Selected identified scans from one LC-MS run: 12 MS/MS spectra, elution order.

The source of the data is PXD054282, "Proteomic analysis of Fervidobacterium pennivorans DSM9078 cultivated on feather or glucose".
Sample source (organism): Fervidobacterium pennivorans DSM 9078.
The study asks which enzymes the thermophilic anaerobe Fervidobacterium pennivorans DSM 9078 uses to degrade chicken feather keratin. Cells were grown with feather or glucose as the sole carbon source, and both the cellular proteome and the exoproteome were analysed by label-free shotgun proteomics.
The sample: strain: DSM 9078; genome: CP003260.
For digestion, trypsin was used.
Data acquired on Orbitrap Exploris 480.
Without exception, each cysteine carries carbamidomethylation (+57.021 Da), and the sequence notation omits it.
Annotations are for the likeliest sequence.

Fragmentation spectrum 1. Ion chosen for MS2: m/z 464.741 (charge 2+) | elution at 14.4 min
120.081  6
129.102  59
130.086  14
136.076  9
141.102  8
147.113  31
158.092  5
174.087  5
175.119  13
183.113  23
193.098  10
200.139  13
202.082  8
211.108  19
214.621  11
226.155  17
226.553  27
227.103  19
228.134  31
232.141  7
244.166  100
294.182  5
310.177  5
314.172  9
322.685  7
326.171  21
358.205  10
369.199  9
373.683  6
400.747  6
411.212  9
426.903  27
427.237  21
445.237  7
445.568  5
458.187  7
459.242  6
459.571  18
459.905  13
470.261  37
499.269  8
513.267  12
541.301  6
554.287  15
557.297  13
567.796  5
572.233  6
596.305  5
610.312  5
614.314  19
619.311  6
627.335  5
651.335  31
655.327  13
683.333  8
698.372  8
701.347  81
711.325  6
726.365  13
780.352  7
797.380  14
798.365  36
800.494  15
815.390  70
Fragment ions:
y1 147.113
y2 244.166
y4 470.261
y5 557.297
y6 614.314
y7 701.347
y8 815.390
b2 228.134
y1-H2O 129.102
y1-NH3 130.086
y2-H2O 226.155
y6-H2O 596.305
y7-H2O 683.333
y8-H2O 797.380
y8-NH3 798.365
b2-NH3 211.108
a2 200.139
internal NS-CO 174.087
internal NS 202.082
internal PE 227.103
Likeliest peptide: INSGSPEPK 0.99

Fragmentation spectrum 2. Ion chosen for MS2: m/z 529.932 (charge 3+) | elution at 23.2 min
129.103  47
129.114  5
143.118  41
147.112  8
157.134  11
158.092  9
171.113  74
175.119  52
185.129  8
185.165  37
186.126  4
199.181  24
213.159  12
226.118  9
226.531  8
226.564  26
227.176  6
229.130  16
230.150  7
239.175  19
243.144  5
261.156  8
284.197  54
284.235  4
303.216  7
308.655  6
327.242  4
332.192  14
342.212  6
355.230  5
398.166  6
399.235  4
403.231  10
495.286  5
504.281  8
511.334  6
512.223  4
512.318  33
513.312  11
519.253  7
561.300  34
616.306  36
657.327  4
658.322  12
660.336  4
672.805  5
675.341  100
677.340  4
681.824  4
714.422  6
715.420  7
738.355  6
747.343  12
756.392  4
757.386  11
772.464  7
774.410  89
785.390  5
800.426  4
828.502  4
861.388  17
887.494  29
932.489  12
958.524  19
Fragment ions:
y1 175.119
y4 519.253
y5 616.306
y5²⁺ 308.655
y6 747.343
y7 861.388
b2 227.176
y1-NH3 158.092
y11-NH3²⁺ 672.805
a2 199.181
Imm-R 129.114
Likeliest peptide: LLEENKNMPSQER 0.99
Probably co-isolated: VAIVNGTANAK [z=2] - y1 147.112, b2 171.113, b3 284.197, y3 332.192, y4 403.231, y5 504.281, y6 561.300, y7 675.341, y8 774.410, y9 887.494, y10 958.524

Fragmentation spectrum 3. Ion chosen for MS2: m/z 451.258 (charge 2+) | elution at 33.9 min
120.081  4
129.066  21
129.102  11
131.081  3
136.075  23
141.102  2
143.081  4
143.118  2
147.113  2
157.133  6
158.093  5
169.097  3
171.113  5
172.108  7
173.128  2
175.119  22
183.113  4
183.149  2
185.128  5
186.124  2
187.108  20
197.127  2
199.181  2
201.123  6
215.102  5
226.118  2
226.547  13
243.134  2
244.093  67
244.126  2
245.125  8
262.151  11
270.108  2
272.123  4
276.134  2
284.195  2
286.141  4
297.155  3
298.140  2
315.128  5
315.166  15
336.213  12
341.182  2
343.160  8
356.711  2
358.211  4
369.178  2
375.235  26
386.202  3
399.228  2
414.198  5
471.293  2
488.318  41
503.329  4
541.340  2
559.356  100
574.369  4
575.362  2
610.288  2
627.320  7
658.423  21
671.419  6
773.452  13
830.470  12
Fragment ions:
y1 175.119
y2 262.151
y3 375.235
y4 488.318
y5 559.356
y6 658.423
y7 773.452
y8 830.470
b2 129.066
b3 244.093
b4 343.160
b5 414.198
y1-NH3 158.093
y2-NH3 245.125
y3-NH3 358.211
y4-NH3 471.293
y5-H2O 541.340
a4 315.166
a5 386.202
internal VA-CO 143.118
internal AI-CO 157.133
internal VA 171.113
internal IS-CO 173.128
internal IS-H2O 183.113
internal AI 185.128
internal DV-CO 187.108
internal IS 201.123
internal DV 215.102
internal GDV 272.123
internal VAI 284.195
internal DVA 286.141
Likeliest peptide: AGDVAIISR 0.99

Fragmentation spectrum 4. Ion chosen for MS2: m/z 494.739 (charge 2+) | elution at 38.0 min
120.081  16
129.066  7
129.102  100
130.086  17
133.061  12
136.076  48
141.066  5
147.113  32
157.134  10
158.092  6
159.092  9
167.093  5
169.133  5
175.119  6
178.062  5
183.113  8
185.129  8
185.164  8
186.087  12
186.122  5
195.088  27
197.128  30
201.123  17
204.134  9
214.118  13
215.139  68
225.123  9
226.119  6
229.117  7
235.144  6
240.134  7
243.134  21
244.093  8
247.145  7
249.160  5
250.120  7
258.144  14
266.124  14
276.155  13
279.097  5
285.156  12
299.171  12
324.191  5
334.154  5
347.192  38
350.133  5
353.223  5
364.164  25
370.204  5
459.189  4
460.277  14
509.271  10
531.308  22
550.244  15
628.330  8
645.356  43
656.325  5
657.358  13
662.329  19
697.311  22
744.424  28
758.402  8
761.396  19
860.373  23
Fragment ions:
y1 147.113
y2 204.134
y3 364.164
y4 550.244
y5 697.311
y6 860.373
y1-H2O 129.102
y1-NH3 130.086
y2-H2O 186.122
Imm-F 120.081
Imm-Y 136.076
Imm-W 159.092
Likeliest peptide: KYFWCGK 0.99

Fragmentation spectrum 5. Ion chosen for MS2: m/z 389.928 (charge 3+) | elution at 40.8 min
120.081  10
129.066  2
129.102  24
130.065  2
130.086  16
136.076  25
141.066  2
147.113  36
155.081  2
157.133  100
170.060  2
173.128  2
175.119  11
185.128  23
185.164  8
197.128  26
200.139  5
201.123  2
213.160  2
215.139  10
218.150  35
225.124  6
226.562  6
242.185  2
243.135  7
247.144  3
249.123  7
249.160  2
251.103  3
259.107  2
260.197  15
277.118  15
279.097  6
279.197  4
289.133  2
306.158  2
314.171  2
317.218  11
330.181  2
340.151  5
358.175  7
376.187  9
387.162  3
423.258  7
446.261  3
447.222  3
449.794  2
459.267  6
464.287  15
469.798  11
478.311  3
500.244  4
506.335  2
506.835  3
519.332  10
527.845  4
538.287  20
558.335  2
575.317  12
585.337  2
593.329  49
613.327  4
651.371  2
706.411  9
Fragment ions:
y1 175.119
y4²⁺ 279.197
y7²⁺ 478.311
y8²⁺ 527.845
b2 213.160
y7-NH3²⁺ 469.798
y8-NH3²⁺ 519.332
a2 185.164
Likeliest peptide: LVLRELIRR 0.90

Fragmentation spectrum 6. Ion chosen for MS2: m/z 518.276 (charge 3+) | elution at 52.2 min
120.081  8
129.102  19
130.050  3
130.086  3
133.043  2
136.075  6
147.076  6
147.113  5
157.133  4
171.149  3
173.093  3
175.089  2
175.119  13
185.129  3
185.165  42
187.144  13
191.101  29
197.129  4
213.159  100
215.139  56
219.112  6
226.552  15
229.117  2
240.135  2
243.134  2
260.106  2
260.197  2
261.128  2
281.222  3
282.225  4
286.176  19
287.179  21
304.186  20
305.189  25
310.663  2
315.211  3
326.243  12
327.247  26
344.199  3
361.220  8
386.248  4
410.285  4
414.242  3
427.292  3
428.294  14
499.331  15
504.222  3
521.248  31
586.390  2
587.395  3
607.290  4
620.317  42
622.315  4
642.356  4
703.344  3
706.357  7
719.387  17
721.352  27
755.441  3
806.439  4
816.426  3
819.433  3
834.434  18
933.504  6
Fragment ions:
y1 175.119
y3 361.220
y4 521.248
y4²⁺ 261.128
y5 620.317
y5²⁺ 310.663
y6 719.387
b7 721.352
b8 834.434
b9 933.504
y4-NH3 504.222
b7-H2O 703.344
b8-H2O 816.426
a8 806.439
Imm-C(cam) 133.043
Imm-Y 136.075
Likeliest peptide: KYGTVGDIVVCSVR 0.90

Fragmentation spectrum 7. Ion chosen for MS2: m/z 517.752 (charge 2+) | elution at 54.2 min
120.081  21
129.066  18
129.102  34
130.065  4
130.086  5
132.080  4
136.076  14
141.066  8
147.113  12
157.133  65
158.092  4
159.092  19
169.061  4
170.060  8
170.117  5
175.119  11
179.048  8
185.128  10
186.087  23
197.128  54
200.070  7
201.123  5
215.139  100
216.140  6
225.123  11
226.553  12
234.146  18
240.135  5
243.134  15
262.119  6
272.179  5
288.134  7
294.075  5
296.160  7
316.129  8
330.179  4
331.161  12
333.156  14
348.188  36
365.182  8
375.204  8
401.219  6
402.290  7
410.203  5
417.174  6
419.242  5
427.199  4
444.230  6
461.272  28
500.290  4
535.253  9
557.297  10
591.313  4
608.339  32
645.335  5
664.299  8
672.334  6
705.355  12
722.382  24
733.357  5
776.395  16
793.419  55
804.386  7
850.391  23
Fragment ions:
y1 179.048
y2 294.075
y4 535.253
y5 664.299
b2 185.128
y6-NH3²⁺ 417.174
a2 157.133
Imm-W 159.092
Likeliest peptide: AIWEKIDC 0.98
Probably co-isolated: EIANFLNSK [z=2] - y1 147.113, y2 234.146, b2 243.134, y3 348.188, y4 461.272, y5 608.339, y6 722.382, y7 793.419

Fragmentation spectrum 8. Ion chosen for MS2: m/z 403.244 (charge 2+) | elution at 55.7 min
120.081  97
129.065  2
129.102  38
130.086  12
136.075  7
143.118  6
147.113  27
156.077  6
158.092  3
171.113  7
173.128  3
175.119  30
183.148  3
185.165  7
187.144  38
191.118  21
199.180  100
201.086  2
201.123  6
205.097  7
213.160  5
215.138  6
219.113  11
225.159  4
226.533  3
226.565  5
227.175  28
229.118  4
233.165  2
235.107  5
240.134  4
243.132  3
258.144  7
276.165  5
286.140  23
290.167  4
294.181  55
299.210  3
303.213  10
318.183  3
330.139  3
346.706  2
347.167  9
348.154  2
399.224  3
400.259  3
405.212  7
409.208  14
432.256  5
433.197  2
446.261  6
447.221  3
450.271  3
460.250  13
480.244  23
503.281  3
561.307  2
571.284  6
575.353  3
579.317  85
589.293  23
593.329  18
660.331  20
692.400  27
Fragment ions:
y1 147.113
y2 294.181
y3 409.208
y4 480.244
y5 579.317
y6 692.400
y6²⁺ 346.706
b2 227.175
y1-H2O 129.102
y1-NH3 130.086
y5-H2O 561.307
a2 199.180
internal VA-CO 143.118
internal VA 171.113
internal LV-CO 185.165
internal LV 213.160
internal VAD 286.140
internal LVAD 399.224
Imm-F 120.081
Likeliest peptide: LLVADFK 0.99

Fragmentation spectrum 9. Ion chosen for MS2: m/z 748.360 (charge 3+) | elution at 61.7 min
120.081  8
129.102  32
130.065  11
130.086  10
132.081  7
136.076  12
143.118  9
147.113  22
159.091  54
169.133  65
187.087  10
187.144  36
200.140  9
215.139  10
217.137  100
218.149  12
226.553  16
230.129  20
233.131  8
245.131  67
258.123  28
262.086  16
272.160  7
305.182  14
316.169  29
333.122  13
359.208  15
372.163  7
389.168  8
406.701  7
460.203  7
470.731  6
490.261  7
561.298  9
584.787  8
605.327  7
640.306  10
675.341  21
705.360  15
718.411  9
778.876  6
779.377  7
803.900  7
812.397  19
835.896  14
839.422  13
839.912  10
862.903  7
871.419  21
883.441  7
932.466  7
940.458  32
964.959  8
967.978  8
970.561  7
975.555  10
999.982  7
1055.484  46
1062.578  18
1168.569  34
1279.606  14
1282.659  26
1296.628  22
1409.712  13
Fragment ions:
y1 147.113
y2 218.149
y3 305.182
y5 490.261
y6 561.298
y7 675.341
y8 812.397
y8²⁺ 406.701
y9 883.441
y10 940.458
y10²⁺ 470.731
y11 1055.484
y12 1168.569
y12²⁺ 584.787
y13 1296.628
y14 1409.712
y14²⁺ 705.360
y15²⁺ 778.876
y16²⁺ 835.896
y17²⁺ 871.419
y19²⁺ 999.982
b2 245.131
b3 316.169
y1-H2O 129.102
y1-NH3 130.086
y2-H2O 200.140
y13-NH3 1279.606
y13-NH3²⁺ 640.306
y16-CH4SO²⁺ 803.900
y17-CH4SO²⁺ 839.422
y17-NH3²⁺ 862.903
y19-CH4SO²⁺ 967.978
a2 217.137
internal AW-CO 230.129
internal AW 258.123
internal NM[Oxidation] 262.086
internal ANM[Oxidation] 333.122
internal WAN 372.163
internal MAWA 460.203
Imm-W 159.091
y15²⁺ isotope 779.377
Likeliest peptide: IMAWANM[Oxidation]LQIDGAHNANASAK 0.99

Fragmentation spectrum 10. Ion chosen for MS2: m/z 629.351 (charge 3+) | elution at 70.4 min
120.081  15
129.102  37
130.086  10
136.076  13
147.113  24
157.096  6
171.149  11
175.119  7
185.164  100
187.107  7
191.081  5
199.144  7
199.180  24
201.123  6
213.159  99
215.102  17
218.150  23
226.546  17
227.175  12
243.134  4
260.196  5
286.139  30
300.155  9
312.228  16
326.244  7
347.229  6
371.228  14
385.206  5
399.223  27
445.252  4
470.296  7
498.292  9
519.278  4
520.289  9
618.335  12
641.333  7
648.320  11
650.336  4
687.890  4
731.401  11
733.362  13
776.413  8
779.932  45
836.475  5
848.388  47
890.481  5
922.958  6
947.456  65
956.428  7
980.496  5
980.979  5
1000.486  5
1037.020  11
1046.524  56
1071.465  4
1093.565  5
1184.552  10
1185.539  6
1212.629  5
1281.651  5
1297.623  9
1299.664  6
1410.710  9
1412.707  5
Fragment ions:
y1 147.113
y2 260.196
y3 347.229
y12²⁺ 687.890
y13²⁺ 731.401
y14²⁺ 779.932
y14³⁺ 520.289
y15²⁺ 836.475
b2 215.102
b11 1212.629
y1-H2O 129.102
y1-NH3 130.086
a2 187.107
Imm-Y 136.076
Likeliest peptide: VDIPSYQVRPGDVISIK 0.99

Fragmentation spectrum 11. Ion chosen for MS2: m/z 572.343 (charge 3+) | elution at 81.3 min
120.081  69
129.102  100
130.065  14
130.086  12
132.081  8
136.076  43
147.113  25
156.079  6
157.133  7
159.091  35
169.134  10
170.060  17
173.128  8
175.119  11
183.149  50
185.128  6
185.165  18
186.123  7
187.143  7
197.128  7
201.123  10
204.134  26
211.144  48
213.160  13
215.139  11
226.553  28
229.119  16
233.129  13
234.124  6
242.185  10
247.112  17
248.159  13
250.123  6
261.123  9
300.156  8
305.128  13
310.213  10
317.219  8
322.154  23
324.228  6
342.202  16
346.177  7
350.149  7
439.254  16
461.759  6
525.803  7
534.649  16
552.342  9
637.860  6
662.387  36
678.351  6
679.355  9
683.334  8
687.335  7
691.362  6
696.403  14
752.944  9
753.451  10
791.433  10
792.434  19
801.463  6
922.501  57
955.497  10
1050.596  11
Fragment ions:
y1 147.113
y2 204.134
y3 317.219
y6 662.387
y8 922.501
y8²⁺ 461.759
y9 1050.596
y9²⁺ 525.803
y12²⁺ 696.403
y13²⁺ 752.944
y14²⁺ 801.463
y14³⁺ 534.649
b2 211.144
b3 324.228
b5 552.342
y1-H2O 129.102
y1-NH3 130.086
y2-H2O 186.123
y11-H2O²⁺ 637.860
a2 183.149
internal LV-CO 185.165
internal VE-CO 201.123
internal LV 213.160
internal VE 229.119
internal PY-CO 233.129
internal LK 242.185
internal PY 261.123
internal PLV 310.213
internal LVE 342.202
internal PTF 346.177
internal PLVE 439.254
Imm-F 120.081
Imm-Y 136.076
y13²⁺ isotope 753.451
Likeliest peptide: LPLVELKPYPTFIGK 0.99

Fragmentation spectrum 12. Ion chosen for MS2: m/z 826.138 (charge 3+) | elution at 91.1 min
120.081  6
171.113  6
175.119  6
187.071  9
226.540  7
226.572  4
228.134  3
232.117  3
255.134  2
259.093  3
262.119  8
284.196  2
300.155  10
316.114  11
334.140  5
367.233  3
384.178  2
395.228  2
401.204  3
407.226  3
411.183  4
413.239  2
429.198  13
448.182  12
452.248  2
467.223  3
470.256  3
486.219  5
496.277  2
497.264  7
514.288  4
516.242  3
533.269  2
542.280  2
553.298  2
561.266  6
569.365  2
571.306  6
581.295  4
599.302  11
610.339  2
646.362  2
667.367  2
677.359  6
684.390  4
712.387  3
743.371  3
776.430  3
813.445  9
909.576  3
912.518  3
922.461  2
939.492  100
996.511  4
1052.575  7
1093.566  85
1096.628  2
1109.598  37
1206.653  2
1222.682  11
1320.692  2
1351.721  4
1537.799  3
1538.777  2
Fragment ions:
y8 813.445
y8²⁺ 407.226
y9 912.518
y11 1096.628
b5 569.365
b8 909.576
y14-H2O 1351.721
b12-H2O²⁺ 646.362
Likeliest peptide: KVDLIIINPTDSAAIVPAIEAANK 0.90
Probably co-isolated: IGEELGIPVYLYER [z=2] - b2 171.113, y1 175.119, b3 300.155, b4 429.198, y3 467.223, b5 542.280, b6 599.302, b7 712.387, y5 743.371, y7 939.492, y8 1052.575, y9 1109.598, y10 1222.682